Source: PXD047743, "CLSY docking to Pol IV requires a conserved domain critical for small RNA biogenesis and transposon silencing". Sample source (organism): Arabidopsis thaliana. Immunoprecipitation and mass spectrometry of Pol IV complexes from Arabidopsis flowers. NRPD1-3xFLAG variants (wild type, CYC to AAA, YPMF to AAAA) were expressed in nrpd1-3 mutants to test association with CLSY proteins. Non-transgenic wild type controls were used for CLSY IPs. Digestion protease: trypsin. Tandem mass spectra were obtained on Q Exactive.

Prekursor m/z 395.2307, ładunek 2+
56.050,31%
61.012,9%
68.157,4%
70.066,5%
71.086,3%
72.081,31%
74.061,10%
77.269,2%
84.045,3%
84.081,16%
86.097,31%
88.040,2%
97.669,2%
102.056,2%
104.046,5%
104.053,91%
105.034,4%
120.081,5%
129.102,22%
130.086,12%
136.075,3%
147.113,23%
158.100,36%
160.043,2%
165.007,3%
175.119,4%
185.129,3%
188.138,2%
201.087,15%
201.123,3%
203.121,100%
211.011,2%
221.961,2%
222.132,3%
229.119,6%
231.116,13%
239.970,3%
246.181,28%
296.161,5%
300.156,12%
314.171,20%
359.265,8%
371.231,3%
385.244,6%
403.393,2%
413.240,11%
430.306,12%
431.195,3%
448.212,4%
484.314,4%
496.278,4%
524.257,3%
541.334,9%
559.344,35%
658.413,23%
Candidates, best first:
* MVEALVK: secure, 99%
Mods: none; Chemical formula: C35H64N8O10S; Monoisotopic mass: 788.4466 Da; Share of listed intensity explained: 76%; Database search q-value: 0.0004; Residues whose order the peaks leave open: none
Ion assignments: 72.081 Imm-V; 84.045 Imm-E-H2O; 84.081 Imm-K-NH3; 86.097 Imm-L/I; 102.056 Imm-E; 104.053 Imm-M; 129.102 y1-H2O; 130.086 y1-NH3; 147.113 y1; 185.129 internal AL; 201.087 internal EA; 201.123 internal VE-CO; 203.121 a2; 229.119 internal VE; 231.116 b2; 246.181 y2; 296.161 internal EAL-H2O; 300.156 internal VEA; 314.171 internal EAL; 359.265 y3; 413.240 internal VEAL; 430.306 y4; 431.195 b4; 541.334 y5-H2O; 559.344 y5; 658.413 y6